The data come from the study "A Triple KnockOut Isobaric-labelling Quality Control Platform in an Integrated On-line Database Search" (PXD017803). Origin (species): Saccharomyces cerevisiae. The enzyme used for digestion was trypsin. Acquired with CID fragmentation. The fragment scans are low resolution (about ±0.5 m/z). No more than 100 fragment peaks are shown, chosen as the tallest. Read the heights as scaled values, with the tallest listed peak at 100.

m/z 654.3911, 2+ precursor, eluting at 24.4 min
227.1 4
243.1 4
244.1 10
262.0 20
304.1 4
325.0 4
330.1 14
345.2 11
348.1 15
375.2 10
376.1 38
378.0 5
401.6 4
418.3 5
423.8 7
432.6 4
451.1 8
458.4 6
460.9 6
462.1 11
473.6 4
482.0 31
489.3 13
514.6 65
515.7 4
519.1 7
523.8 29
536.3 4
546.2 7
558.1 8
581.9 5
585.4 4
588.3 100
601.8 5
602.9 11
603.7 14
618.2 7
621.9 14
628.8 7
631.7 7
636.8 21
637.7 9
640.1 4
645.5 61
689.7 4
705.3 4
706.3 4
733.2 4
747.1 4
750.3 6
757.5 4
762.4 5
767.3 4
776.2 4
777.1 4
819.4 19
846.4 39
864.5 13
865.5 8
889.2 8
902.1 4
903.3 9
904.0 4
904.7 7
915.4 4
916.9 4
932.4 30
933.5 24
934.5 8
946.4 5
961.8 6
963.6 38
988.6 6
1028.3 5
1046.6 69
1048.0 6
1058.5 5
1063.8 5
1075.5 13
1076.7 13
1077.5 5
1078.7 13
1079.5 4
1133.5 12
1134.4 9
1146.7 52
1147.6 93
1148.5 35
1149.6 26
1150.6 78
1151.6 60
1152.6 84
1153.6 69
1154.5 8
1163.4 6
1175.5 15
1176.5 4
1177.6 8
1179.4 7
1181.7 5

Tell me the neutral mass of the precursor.
The expression (m/z − 1.00728) × 2 evaluates to 1306.768 Da.

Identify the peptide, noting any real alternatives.
[iTRAQ8plex]-ALNFNVIGR (very strong)

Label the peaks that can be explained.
{"645.5": "p-H2O^2+", "846.4": "b5-H2O", "963.6": "b6", "376.1": "b1", "932.4": "y8", "819.4": "y7", "348.1": "a1", "1076.7": "b7", "489.3": "b2", "864.5": "b5", "1133.5": "b8", "345.2": "y3", "1134.4": "b8 13C", "865.5": "b5 13C", "750.3": "b4", "1058.5": "b7-H2O", "1077.5": "b7 13C", "946.4": "b6-NH3", "585.4": "b3-H2O", "705.3": "y6"}